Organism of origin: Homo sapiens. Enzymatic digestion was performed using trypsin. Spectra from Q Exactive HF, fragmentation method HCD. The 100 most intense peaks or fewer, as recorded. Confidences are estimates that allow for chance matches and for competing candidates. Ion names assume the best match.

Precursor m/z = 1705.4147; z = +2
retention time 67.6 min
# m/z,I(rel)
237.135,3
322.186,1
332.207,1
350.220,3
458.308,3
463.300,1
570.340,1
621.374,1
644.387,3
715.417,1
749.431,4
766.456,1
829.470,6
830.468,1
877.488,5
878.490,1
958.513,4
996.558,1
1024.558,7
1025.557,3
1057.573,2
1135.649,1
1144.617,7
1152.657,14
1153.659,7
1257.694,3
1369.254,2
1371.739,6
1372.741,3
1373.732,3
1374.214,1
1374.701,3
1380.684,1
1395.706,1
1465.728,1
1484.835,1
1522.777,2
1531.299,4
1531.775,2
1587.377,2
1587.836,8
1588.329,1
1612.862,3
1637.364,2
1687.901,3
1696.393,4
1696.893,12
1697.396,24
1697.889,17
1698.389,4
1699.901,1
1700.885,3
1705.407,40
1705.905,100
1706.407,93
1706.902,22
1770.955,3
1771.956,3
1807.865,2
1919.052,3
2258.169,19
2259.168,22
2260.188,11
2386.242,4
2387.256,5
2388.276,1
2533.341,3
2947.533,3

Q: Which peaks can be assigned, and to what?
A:
1705.905 precursor²⁺ M+1
1706.407 precursor²⁺ M+2
1705.407 precursor²⁺
1697.396 precursor-NH3²⁺ M+1
2259.168 y20 M+1
1706.902 precursor²⁺ M+3
2258.169 y20
1697.889 precursor-NH3²⁺ M+2
1152.657 b10
1696.893 precursor-NH3²⁺
2260.188 y20 M+2
1144.617 y10
1024.558 b9
1153.659 b10 M+1
1371.739 y12
829.470 y7
877.488 b8
2387.256 y21 M+1
2386.242 y21
1696.393 precursor-H2O²⁺
1698.389 precursor-NH3²⁺ M+3
749.431 b7
958.513 y8
1771.956 y16 M+1
1372.741 y12 M+1
2533.341 y22
1770.955 y16
458.308 y4
1025.557 b9 M+1
644.387 y5
1612.862 y14
350.220 b3
237.135 b2
1257.694 y11
1374.701 b25-H2O²⁺
2947.533 y26
1057.573 y9
1484.835 y13
2388.276 y21 M+2
1465.728 y26-NH3²⁺
830.468 y7 M+1
1699.901 y15
463.300 b4
715.417 y6
1135.649 b10-NH3
996.558 a9
621.374 b6
878.490 b8 M+1
332.207 b3-H2O

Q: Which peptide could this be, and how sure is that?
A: HVILGTQQFKPNEFASQINLSVENAWGILR
Confidence: almost certain
Competing matches: none found

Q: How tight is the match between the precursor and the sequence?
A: With a calculated m/z of 1705.4044, the error comes to +6.0 ppm.

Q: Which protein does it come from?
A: Eukaryotic translation initiation factor 3 subunit D (EIF3D, O15371), residues 463 to 492.

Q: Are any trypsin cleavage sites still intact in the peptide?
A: None present.